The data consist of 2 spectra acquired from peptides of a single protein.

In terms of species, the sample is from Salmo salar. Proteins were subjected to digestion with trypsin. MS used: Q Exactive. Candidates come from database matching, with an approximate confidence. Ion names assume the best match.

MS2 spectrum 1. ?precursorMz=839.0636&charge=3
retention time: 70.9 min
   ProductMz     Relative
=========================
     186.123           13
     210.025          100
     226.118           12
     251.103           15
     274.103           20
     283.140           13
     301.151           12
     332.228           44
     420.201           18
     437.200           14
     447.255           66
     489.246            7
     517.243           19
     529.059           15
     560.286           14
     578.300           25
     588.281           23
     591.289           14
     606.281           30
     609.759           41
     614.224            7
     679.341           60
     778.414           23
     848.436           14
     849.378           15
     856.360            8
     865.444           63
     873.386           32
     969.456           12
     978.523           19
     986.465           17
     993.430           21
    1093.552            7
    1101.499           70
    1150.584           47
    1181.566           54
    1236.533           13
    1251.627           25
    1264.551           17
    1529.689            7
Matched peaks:
m/z 332.228: y3
m/z 447.255: y4
m/z 578.300: y5
m/z 679.341: y6
m/z 778.414: y7
m/z 865.444: y8
m/z 978.523: y9
m/z 1093.552: y10
m/z 1150.584: y11
m/z 1251.627: y12
m/z 1529.689: y14
m/z 517.243: b4
m/z 588.281: b5
m/z 873.386: b8
m/z 437.200: b8^2
m/z 986.465: b9
m/z 1101.499: b10
m/z 1264.551: b11
m/z 969.456: b18^2
m/z 226.118: b2-H2O
m/z 856.360: b8-NH3
m/z 489.246: a4
m/z 560.286: a5
m/z 186.123: int GK
m/z 274.103: int TGD
m/z 301.151: int N[Deamidated]GK
Proposed peptide: KDC[Carbamidomethyl]LANNGLDYTGDLSVTMN[Deamidated]GKK, 90%

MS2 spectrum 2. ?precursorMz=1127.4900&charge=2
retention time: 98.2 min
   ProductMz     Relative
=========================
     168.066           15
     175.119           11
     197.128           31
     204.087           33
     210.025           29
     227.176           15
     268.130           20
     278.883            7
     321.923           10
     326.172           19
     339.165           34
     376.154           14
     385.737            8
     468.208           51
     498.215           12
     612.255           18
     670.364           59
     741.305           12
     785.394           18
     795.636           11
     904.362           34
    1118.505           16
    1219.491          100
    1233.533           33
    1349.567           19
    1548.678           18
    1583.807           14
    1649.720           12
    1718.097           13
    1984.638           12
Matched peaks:
m/z 175.119: y1
m/z 498.215: y3
m/z 612.255: y4
m/z 741.305: y5
m/z 904.362: y6
m/z 1118.505: y8
m/z 1233.533: y9
m/z 1548.678: y12
m/z 1649.720: y13
m/z 197.128: b2-H2O
m/z 326.172: b3-H2O
Proposed peptide: ITEFNTSLDDTLYENYC[Carbamidomethyl]R, 90%

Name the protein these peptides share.
Prothrombin (LOC106561958, A0A1S3KUC3).

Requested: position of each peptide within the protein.
ITEFNTSLDDTLYENYCR (146-163), KDCLANNGLDYTGDLSVTMNGKK (213-235).

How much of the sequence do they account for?
41 of 622 residues (7%).